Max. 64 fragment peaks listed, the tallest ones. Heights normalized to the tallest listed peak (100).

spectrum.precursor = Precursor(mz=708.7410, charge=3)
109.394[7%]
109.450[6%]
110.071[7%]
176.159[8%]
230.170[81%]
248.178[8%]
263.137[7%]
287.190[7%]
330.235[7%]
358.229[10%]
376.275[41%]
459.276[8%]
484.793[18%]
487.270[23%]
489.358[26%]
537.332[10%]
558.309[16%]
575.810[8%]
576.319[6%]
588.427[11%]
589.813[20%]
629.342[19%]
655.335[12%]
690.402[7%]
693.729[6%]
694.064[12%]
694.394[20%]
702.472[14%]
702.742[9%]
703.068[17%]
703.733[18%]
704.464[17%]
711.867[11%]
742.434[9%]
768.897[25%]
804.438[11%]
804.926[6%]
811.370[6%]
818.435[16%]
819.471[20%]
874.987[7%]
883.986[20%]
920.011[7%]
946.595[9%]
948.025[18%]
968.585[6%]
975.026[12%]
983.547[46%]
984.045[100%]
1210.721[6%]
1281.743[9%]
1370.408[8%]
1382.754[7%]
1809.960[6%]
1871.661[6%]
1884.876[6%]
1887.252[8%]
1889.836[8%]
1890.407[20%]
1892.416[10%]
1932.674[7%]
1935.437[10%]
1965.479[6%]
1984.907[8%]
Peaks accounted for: cleaved tag (230.170); y1 (376.275); y2 (489.358); b3 (487.270); y13 2+ (819.471); y14 2+ (883.986); b5 (629.342); precursor-NH3 3+ (703.068); b4 (558.309); y4 (702.472); y3 (588.427); b2 (358.229); precursor-H2O 3+ (702.742); y6 (946.595); b6 (742.434); y9 (1281.743); a3 (459.276); b1 (287.190); a2 (330.235); y14-H2O 2+ (874.987); y8 (1210.721)
Matches:
#1 [TMT6plex]-GAEAALTALEMINVLK[TMT6plex] and a sodium ion in place of a proton (+21.982 Da), position not fixed by the fragments: 0.90

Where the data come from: The peptides come from proteins digested with trypsin. The method of fragmentation was HCD.